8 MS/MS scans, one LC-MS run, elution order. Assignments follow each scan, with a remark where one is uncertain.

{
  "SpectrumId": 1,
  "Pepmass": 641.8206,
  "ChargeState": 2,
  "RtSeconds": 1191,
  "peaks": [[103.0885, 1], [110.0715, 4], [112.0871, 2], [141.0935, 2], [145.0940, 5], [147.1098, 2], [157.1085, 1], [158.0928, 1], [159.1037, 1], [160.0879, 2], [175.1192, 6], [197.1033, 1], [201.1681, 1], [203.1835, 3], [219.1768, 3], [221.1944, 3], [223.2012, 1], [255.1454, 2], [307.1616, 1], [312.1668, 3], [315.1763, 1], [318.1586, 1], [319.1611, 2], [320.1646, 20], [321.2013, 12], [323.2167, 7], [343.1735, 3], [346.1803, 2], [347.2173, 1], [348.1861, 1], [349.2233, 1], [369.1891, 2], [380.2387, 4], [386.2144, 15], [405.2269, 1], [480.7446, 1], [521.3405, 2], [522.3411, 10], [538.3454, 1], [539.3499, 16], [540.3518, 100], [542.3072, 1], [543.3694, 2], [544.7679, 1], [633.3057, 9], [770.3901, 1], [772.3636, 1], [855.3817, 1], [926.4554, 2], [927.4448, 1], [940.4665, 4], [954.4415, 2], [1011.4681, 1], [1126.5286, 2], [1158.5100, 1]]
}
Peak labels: 175.12 y1 +R, 542.31 y6, 770.39 y8 +PM, 940.47 y10 +P[Oxidation]G, 1126.53 y12 +GE, 343.17 b3 +RGE, 855.38 b9, 954.44 b10 +V, 1011.47 b11 +G, 157.11 y1-H2O, 158.09 y1-NH3, 255.15 y2-NH3, 312.17 y3-NH3, 197.10 b2-NH3, 315.18 a3, 926.46 a10, 633.31 parent-NH3^2+, 112.09 immonium R-NH3
Best hit: RGEP[Oxidation]GPMGGVGPR - strong
Molecular formula: C52H87N19O17S; Source protein: Putative collagen alpha-2(IV) chain-like (C7M84_013256, A0A3R7MSC2); Neutral mass: 1281.627 Da

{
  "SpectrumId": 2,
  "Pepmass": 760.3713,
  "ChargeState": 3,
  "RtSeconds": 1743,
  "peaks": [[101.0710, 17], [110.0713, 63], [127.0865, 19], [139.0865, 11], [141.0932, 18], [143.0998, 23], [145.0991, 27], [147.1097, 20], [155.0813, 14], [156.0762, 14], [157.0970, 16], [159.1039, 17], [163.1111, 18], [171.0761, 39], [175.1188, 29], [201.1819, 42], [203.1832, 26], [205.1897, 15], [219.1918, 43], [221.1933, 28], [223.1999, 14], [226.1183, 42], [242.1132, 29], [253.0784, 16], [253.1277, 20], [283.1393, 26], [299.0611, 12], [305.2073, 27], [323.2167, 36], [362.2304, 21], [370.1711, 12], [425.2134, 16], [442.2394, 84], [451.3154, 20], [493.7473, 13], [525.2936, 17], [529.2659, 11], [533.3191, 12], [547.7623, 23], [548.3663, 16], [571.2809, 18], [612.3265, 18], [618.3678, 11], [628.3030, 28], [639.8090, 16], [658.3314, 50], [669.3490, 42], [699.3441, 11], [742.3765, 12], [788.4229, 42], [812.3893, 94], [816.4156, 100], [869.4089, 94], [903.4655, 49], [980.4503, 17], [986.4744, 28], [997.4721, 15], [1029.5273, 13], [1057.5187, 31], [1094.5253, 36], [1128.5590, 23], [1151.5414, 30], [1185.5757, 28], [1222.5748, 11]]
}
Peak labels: 175.12 y1 +R, 442.24 y4 +P[Oxidation]GP, 571.28 y5 +E, 628.30 y6 +G, 699.34 y7 +A, 812.39 y8 +P[Oxidation], 869.41 y9 +G, 997.47 y10 +Q, 1094.53 y11 +P, 547.76 y11^2+, 1151.54 y12 +G, 1222.57 y13 +A, 362.23 b1 +[iTRAQ8plex]-G, 525.29 b2 +Y, 612.33 b3 +S, 669.35 b4 +G, 816.42 b5 +F, 986.47 b7 +P[Oxidation]G, 1057.52 b8 +A, 1128.56 b9 +A, 1185.58 b10 +G, 425.21 y4-NH3, 980.45 y10-NH3, 788.42 a5, 1029.53 a8, 127.09 internal GP-CO, 155.08 internal GP, 171.08 internal P[Oxidation]G, 226.12 internal PQ, 242.11 internal P[Oxidation]GA, 283.14 internal GPQ, 370.17 internal QGP[Oxidation]A, 101.07 immonium Q
Best hit: [iTRAQ8plex]-GYSGFP[Oxidation]GAAGPQGP[Oxidation]AGEP[Oxidation]GPR - moderate
Neutral mass: 2278.092 Da

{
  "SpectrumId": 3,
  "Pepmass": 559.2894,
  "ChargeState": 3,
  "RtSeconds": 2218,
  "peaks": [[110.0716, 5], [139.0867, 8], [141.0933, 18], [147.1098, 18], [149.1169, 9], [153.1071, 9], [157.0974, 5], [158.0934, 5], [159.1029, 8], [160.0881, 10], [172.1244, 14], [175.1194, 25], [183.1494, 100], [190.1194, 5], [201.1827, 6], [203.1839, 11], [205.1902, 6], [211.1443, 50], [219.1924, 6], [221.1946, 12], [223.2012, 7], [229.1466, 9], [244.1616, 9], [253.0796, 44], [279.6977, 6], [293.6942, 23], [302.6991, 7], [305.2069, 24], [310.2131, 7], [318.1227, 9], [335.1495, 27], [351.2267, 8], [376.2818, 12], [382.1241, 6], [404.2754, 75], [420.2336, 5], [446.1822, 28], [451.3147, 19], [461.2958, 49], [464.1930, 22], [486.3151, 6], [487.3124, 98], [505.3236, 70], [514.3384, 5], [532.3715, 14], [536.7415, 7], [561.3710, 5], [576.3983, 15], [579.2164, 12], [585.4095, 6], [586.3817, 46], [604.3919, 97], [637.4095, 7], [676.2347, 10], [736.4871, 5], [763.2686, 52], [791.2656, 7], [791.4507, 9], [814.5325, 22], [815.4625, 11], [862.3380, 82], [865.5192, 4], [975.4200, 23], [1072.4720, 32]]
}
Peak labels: 175.12 y1 +R, 335.15 y2 +C[Carbamidomethyl], 464.19 y3 +E, 579.22 y4 +D, 676.23 y5 +D[Dehydrated], 763.27 y6 +S, 862.34 y7 +V, 975.42 y8 +I, 1072.47 y9 +P, 536.74 y9^2+, 404.28 b1 +[iTRAQ8plex]-V, 505.32 b2 +T, 604.39 b3 +V, 814.53 b5 +PI, 158.09 y1-NH3, 318.12 y2-NH3, 446.18 y3-H2O, 487.31 b2-H2O, 586.38 b3-H2O, 376.28 a1, 576.40 a3, 183.15 internal PI-CO, 211.14 internal PI, 310.21 internal VPI
Best hit: [iTRAQ8plex]-VTVPIVSD[Dehydrated]DEC[Carbamidomethyl]R - weak; alternatively [iTRAQ8plex]-VTVPIVS[Dehydrated]DDEC[Carbamidomethyl]R - very weak
Neutral mass: 1674.846 Da

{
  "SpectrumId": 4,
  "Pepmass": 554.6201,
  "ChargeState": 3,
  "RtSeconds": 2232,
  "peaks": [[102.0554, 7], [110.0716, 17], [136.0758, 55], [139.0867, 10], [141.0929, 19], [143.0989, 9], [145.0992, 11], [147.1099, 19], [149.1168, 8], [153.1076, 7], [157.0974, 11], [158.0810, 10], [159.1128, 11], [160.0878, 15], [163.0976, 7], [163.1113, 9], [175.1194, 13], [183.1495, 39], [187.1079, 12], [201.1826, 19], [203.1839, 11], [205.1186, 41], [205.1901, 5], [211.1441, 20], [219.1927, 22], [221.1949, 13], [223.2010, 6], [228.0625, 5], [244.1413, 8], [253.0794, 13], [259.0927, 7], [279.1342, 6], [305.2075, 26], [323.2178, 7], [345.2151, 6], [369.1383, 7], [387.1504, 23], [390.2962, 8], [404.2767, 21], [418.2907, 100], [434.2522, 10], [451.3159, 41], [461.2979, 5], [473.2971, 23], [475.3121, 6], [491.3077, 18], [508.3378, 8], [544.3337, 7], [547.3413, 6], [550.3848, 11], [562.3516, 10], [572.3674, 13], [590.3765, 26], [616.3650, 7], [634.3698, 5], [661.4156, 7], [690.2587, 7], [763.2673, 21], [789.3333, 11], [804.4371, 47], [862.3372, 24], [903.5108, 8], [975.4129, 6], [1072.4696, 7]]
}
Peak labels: 175.12 y1 +R, 763.27 y6, 862.34 y7 +V, 975.41 y8 +I, 1072.47 y9 +P, 404.28 b1 +[iTRAQ8plex]-V, 491.31 b2 +S, 590.38 b3 +V, 473.30 b2-H2O, 572.37 b3-H2O, 102.06 immonium E
Best hit: [iTRAQ8plex]-VSVPIVS[Dehydrated]DDEC[Carbamidomethyl]R - very weak; alternatively [iTRAQ8plex]-VSVPIVSD[Dehydrated]DEC[Carbamidomethyl]R - very weak; alternatively [iTRAQ8plex]-VSVPIVSDD[Dehydrated]EC[Carbamidomethyl]R - very weak; alternatively [iTRAQ8plex]-VSVPIVSDDE[Dehydrated]C[Carbamidomethyl]R - very weak
Neutral mass: 1660.838 Da

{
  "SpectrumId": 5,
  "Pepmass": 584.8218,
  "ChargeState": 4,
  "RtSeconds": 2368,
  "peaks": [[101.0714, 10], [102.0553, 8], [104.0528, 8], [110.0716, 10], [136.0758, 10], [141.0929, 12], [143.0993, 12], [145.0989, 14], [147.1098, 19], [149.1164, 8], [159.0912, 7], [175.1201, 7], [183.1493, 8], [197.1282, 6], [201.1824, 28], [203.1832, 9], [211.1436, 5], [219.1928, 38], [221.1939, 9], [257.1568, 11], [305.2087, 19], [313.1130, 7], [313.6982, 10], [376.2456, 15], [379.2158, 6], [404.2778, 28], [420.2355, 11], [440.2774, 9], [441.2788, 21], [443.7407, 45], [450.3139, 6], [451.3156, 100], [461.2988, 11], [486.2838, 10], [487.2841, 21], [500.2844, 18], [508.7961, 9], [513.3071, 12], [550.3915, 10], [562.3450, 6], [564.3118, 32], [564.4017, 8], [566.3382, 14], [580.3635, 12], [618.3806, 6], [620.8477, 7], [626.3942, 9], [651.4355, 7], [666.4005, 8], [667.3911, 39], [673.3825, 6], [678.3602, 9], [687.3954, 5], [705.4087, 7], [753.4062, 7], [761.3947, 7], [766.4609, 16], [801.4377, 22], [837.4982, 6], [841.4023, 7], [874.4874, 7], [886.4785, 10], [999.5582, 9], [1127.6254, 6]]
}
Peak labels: 451.32 y1 +K[iTRAQ8plex], 580.36 y2 +E, 667.39 y3 +S, 766.46 y4 +V, 376.25 b1 +[iTRAQ8plex]-A, 513.31 b2 +H, 257.16 b2^2+, 626.39 b3 +I, 313.70 b3^2+, 379.22 b4^2+ +M, 886.48 b5 +E, 443.74 b5^2+, 999.56 b6 +I, 500.28 b6^2+, 1127.63 b7 +Q, 564.31 b7^2+, 620.85 b8^2+ +L, 678.36 b9^2+ +N[Deamidated], 562.35 y2-H2O, 101.07 immonium Q, 102.06 immonium E, 104.05 immonium M, 110.07 immonium H
Best hit: [iTRAQ8plex]-AHIMEIQLN[Deamidated]GGTVSEK[iTRAQ8plex] - strong
Molecular formula: C87[13C]14H170N26[15N]2O32S; Source protein: Ribosomal protein L3 (C7M84_022333, A0A3R7PW55); Neutral mass: 2335.258 Da

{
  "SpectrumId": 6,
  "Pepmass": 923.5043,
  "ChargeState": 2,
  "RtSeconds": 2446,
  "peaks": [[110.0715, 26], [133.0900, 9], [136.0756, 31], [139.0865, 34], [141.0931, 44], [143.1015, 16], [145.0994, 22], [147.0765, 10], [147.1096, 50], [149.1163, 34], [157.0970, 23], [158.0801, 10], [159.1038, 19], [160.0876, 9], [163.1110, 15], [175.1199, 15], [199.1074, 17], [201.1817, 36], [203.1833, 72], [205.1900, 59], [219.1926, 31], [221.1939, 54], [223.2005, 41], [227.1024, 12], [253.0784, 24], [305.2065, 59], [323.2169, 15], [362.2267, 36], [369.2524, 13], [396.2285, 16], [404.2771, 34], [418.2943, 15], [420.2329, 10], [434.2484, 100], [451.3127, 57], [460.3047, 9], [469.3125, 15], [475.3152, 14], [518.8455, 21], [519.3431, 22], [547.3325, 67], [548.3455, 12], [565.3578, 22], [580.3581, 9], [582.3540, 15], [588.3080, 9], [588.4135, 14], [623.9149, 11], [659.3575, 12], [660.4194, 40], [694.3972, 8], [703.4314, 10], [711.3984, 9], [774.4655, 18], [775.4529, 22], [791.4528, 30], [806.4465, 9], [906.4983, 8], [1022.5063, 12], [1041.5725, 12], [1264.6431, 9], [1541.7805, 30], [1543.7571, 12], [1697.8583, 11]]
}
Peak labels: 451.31 y1 +K[iTRAQ8plex], 582.35 y2 +M, 711.40 y3 +E, 659.36 b4, 806.45 b5 +F, 1022.51 b7 +SE, 1264.64 b9 +IE
Best hit: [iTRAQ8plex]-GPEAFSEIEMK[iTRAQ8plex] - moderate
Neutral mass: 1844.994 Da

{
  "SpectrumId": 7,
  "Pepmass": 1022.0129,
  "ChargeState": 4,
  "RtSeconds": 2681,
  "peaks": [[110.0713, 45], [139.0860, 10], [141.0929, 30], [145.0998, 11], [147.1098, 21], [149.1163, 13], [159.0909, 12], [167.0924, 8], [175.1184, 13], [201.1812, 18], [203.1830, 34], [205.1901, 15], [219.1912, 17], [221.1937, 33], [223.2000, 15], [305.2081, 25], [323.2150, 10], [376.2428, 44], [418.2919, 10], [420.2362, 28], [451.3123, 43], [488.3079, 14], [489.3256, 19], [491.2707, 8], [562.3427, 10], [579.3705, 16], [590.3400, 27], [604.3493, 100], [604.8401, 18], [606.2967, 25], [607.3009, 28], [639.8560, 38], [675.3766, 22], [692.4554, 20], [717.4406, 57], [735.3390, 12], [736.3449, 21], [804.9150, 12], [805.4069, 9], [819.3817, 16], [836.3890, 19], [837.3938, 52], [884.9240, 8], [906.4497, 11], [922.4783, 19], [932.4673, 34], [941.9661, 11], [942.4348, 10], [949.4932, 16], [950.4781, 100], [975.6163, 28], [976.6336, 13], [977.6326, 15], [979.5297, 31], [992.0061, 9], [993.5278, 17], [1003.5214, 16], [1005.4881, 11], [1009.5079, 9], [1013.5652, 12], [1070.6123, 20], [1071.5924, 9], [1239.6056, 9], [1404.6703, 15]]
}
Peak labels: 451.31 y1 +K[iTRAQ8plex], 579.37 y2 +Q, 692.46 y3 +L, 975.62 y6 +PSV, 488.31 y6^2+, 1009.51 y17^2+, 376.24 b1 +[iTRAQ8plex]-A, 489.33 b2 +I, 604.35 b3 +D, 717.44 b4 +I, 1070.61 b8, 639.86 b10^2+ +HA, 675.38 b11^2+ +A, 804.92 b14^2+ +SGD, 884.92 b15^2+ +C[Carbamidomethyl], 1404.67 b25^2+, 562.34 y2-NH3, 932.47 b16-H2O^2+, 110.07 immonium H, 159.09 immonium W, 305.21 tag ion
Best hit: [iTRAQ8plex]-AIDIPAQGHAASGDC[Carbamidomethyl]IVSGWGTTSEGGSTPSVLQK[iTRAQ8plex] with a sodium ion in place of a proton (+21.982 Da); the site is not settled - weak
Neutral mass: 4084.022 Da

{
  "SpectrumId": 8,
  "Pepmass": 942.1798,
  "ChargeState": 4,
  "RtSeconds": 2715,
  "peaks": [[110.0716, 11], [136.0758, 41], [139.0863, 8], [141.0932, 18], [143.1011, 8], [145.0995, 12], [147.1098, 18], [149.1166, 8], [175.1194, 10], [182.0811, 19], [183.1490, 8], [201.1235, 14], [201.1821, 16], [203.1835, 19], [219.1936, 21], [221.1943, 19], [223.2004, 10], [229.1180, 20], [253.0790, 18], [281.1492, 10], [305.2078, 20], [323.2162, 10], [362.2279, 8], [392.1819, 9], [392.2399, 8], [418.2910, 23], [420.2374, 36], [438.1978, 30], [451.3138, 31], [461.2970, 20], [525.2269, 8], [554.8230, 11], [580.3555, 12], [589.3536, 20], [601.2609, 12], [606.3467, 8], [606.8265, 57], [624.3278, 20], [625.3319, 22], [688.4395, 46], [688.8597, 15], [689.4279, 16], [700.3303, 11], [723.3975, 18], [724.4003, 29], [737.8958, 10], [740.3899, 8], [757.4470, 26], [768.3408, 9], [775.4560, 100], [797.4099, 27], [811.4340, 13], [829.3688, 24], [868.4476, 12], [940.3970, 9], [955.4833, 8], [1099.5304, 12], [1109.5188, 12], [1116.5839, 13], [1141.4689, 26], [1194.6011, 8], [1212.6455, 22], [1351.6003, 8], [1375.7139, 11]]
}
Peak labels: 451.31 y1 +K[iTRAQ8plex], 580.36 y2 +E, 740.39 y3 +C[Carbamidomethyl], 797.41 y4 +G, 868.45 y5 +A, 955.48 y6 +S, 1099.53 y8 +GS, 392.24 b1 +[iTRAQ8plex]-S, 768.34 b4 +TC[Carbamidomethyl]N[Deamidated], 940.40 b6 +GD, 1141.47 b9 +SGG, 1351.60 b11 +PL, 625.33 a3, 136.08 immonium Y
Best hit: [iTRAQ8plex]-STC[Carbamidomethyl]N[Deamidated]GDSGGPLNLN[Deamidated]GM[Oxidation]TYGITSFGSSAGC[Carbamidomethyl]EK[iTRAQ8plex] - moderate; alternatively [iTRAQ8plex]-STC[Carbamidomethyl]N[Deamidated]GDSGGPLN[Deamidated]LNGM[Oxidation]TYGITSFGSSAGC[Carbamidomethyl]EK[iTRAQ8plex] - very weak
Neutral mass: 3764.690 Da

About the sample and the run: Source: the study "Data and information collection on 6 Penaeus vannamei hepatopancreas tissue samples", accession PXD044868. The sample originates from Penaeus vannamei. Proteins were cut into peptides with trypsin. MS used: Q Exactive HF.